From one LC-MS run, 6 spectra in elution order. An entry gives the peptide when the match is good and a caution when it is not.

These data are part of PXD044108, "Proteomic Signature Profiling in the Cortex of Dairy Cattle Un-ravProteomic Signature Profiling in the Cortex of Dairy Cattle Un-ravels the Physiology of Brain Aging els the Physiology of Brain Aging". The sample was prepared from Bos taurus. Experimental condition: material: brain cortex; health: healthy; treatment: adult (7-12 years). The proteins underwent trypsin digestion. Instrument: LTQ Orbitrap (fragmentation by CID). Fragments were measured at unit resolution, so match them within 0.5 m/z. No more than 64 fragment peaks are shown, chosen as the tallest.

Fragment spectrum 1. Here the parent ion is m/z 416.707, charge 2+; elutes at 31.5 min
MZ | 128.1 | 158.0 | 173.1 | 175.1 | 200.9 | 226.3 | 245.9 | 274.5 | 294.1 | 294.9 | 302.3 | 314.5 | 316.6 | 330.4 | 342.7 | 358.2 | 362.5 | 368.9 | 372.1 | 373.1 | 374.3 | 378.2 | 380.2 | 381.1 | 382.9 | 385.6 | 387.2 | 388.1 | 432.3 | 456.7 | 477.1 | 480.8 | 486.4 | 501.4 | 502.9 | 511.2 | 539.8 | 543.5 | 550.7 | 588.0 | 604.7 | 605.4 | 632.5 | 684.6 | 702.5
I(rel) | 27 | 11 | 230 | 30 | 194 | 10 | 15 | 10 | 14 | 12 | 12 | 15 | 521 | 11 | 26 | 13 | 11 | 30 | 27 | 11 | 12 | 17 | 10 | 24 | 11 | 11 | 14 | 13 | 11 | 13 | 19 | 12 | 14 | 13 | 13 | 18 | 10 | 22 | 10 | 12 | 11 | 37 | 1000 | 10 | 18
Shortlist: not identified

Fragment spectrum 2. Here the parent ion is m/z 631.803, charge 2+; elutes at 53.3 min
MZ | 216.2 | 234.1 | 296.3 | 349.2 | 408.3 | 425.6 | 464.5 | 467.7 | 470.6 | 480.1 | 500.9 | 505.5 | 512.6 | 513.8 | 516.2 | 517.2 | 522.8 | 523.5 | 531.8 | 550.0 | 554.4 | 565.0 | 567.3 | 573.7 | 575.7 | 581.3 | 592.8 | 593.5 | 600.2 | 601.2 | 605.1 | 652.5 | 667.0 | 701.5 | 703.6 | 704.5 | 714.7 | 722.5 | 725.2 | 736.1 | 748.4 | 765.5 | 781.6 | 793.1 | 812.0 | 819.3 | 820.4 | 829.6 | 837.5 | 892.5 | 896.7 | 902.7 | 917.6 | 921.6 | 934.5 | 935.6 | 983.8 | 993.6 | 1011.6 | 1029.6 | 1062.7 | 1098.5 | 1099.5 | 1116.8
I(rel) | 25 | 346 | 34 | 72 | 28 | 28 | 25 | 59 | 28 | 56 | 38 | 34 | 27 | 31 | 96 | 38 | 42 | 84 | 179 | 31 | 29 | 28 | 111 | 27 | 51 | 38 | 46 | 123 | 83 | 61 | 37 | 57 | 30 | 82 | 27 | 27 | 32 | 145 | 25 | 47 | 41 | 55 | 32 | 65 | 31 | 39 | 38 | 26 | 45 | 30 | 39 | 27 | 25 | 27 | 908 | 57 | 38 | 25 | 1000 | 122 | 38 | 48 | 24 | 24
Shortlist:
- EAKPDELMDSK (95%)
Peak labels: 234.1 [y2], 349.2 [y3], 593.5 [y5], 722.5 [y6], 837.5 [y7], 934.5 [y8], 1062.7 [y9], 531.8 [y9^2], 567.3 [y10^2], 1029.6 [b9], 216.2 [y2-18], 408.3 [b4-18], 652.5 [b6-18], 765.5 [b7-18], 896.7 [b8-18], 1011.6 [b9-18], 1098.5 [b10-18], 935.6 [y8 13C]

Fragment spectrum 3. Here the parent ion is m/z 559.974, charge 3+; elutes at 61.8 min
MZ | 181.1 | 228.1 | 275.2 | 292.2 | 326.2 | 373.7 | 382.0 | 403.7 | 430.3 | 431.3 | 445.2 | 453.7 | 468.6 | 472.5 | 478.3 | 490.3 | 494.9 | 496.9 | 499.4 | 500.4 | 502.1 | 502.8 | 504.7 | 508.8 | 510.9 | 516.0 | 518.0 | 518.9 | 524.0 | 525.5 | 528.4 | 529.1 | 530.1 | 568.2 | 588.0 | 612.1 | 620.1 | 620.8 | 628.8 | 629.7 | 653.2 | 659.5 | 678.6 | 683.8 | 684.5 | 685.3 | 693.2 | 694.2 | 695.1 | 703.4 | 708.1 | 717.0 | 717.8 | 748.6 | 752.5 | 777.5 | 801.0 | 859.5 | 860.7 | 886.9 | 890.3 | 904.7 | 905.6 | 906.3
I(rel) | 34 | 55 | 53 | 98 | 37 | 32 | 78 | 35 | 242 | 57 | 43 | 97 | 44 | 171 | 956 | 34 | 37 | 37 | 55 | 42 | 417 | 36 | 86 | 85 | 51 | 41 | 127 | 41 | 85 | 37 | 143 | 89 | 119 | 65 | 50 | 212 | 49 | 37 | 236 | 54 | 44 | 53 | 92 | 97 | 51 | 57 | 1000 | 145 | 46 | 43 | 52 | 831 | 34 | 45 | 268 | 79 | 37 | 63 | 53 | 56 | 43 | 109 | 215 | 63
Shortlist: unidentified

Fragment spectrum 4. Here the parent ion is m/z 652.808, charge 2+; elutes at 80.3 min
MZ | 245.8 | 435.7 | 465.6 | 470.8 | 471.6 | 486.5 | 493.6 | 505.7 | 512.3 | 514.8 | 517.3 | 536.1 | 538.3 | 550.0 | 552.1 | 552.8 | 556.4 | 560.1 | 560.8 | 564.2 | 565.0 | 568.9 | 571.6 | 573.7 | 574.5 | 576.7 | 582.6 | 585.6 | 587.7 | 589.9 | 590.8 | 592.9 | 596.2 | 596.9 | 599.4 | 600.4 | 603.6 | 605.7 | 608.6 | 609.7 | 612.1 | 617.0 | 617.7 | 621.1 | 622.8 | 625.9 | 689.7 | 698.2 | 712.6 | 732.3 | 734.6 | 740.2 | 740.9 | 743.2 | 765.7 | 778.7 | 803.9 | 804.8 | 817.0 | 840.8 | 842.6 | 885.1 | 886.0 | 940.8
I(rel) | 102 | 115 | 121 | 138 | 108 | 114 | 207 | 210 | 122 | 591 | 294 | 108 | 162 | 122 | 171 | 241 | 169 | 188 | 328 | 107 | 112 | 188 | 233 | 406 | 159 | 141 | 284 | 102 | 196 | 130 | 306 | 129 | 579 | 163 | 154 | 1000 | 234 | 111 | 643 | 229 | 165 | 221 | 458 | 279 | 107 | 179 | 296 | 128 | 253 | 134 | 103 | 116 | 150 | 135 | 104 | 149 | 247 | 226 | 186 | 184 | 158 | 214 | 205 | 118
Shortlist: unidentified

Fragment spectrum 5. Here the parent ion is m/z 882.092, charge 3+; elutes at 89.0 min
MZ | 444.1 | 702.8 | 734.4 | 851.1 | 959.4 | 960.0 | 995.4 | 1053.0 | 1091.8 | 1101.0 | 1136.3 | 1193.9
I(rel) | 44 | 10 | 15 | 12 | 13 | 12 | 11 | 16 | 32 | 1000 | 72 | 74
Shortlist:
- FAPQGAVAC[Carbamidomethyl]LTAISDFYYTVM[Oxidation]FR (45%)
Peak labels: 1101.0 [y19^2], 444.1 [b4]

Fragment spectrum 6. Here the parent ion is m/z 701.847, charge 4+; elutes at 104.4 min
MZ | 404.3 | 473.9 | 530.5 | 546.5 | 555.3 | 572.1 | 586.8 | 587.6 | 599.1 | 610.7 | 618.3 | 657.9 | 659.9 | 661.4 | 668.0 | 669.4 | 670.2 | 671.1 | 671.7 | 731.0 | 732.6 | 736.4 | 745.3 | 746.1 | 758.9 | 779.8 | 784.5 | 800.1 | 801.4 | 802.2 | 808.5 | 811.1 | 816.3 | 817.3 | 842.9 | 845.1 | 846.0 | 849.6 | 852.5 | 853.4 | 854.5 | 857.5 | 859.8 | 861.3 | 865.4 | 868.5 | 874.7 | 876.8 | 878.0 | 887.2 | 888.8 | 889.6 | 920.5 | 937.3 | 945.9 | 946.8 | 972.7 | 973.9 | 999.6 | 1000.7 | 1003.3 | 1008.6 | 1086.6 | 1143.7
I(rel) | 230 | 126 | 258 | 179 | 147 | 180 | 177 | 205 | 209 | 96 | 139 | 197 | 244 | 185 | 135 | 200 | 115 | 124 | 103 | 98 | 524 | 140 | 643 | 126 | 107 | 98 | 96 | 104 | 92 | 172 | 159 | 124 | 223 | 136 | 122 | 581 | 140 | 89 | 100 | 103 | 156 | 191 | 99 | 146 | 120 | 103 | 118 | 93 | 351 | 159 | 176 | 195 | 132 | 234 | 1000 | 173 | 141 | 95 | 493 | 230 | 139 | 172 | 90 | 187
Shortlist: unknown